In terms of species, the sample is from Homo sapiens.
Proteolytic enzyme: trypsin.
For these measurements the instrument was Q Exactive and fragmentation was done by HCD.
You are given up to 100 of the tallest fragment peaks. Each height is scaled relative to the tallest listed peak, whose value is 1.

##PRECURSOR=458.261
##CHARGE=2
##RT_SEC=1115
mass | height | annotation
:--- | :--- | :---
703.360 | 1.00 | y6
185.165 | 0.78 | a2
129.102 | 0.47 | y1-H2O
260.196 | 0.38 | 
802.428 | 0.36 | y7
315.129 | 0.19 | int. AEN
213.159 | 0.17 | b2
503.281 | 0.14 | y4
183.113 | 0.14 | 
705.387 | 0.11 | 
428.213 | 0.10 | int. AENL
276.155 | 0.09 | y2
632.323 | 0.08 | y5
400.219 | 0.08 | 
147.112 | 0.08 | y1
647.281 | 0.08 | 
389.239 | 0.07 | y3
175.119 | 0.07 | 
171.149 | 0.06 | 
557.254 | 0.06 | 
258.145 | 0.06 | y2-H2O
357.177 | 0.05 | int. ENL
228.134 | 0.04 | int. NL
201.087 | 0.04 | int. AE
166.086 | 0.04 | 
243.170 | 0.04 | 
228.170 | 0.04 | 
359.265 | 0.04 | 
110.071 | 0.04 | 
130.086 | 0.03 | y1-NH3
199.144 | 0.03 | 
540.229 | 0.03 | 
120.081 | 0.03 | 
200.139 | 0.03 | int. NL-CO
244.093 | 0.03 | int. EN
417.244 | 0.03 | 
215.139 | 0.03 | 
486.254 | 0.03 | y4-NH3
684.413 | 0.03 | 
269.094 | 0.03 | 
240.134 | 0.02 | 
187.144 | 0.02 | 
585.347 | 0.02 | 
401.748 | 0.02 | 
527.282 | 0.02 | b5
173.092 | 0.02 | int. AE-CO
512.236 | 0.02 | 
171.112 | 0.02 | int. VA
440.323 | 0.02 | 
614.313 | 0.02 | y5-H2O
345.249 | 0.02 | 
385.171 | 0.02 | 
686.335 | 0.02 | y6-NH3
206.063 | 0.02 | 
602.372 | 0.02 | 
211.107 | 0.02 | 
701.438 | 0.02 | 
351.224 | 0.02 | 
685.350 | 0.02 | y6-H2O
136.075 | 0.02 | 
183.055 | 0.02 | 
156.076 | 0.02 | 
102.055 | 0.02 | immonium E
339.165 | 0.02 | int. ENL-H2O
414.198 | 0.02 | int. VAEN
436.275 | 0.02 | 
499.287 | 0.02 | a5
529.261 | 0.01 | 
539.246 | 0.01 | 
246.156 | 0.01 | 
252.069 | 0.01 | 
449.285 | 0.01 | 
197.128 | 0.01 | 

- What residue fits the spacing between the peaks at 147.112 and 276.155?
  The observed gap, 129.043, agrees with the residue mass of glutamate (E), 129.043.

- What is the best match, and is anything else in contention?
  IVAENLEK (99%)

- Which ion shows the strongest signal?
  The peak at m/z 703.360 comes from y6, that is, the last 6 residues (AENLEK), charge 1+.

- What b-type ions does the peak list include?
  b2 and b5.

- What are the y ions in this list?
  y1, y2, y3, y4, y5, y6 and y7.

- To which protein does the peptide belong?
  Beclin-1 (BECN1, Q14457), residues 207 to 214.